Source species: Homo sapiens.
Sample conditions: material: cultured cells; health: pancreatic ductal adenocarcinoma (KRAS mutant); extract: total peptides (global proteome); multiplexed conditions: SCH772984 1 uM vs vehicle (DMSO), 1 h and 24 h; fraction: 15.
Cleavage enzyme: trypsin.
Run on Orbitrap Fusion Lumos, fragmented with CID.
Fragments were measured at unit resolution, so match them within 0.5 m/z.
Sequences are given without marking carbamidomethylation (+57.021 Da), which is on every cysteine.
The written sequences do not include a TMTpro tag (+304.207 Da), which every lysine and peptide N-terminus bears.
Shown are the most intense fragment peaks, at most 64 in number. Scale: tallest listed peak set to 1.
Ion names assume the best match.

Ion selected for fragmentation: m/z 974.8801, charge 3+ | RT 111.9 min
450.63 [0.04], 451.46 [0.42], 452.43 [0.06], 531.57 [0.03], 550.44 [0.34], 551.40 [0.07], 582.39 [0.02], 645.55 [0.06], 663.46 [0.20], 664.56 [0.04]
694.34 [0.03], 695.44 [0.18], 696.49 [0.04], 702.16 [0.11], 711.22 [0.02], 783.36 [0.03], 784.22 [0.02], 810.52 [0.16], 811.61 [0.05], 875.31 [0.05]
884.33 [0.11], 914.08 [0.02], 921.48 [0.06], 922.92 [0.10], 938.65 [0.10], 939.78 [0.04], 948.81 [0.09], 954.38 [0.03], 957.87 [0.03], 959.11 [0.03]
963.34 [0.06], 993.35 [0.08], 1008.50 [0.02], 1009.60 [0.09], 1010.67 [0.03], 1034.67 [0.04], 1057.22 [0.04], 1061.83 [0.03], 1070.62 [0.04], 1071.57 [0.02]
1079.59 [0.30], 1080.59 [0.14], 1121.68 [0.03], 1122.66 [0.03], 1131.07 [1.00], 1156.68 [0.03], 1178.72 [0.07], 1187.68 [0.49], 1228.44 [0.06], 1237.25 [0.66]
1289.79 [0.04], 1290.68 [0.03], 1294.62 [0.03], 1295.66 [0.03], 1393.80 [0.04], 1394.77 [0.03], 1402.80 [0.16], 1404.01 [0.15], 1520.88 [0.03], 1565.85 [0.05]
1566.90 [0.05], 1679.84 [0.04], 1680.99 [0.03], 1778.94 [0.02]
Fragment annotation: y1 451.46, y2 550.44, y3 663.46, y4 810.52, y5 938.65, y6 1009.60, y7 1156.68, y10 1520.88, y13(2+) 922.92, b2 582.39, b3 695.44, b5 921.48, b6 1008.50, b7 1079.59, b9 1289.79, b10 1402.80, b10(2+) 702.16, b11 1565.85, b11(2+) 783.36, b12 1679.84, b13(2+) 884.33, b17(2+) 1131.07, b14-H2O(2+) 948.81, b17-H2O(2+) 1121.68, y1 M+1 452.43, y2 M+1 551.40, y3 M+1 664.56, b3 M+1 696.49, y4 M+1 811.61, y5 M+1 939.78, y6 M+1 1010.67, b7 M+1 1080.59, b9 M+1 1290.68, b11 M+1 1566.90, b12 M+1 1680.99
Sequence: YNLPESAPLIYNSFAQFLVK
Confidence: 99%
Other contenders: none
Molecular formula: C127[13C]14H214N26[15N]4O36; Monoisotopic mass: 2921.6188 Da; Error: -0.1 ppm; Explained intensity: 65%; Bonds covered: 16 of 19; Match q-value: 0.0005; Protein match: 5'-nucleotidase domain-containing protein 1 (NT5DC1, Q5TFE4); Organism: Homo sapiens; Residues the ladder does not order: Y1-N2, P4-E5, P8-L9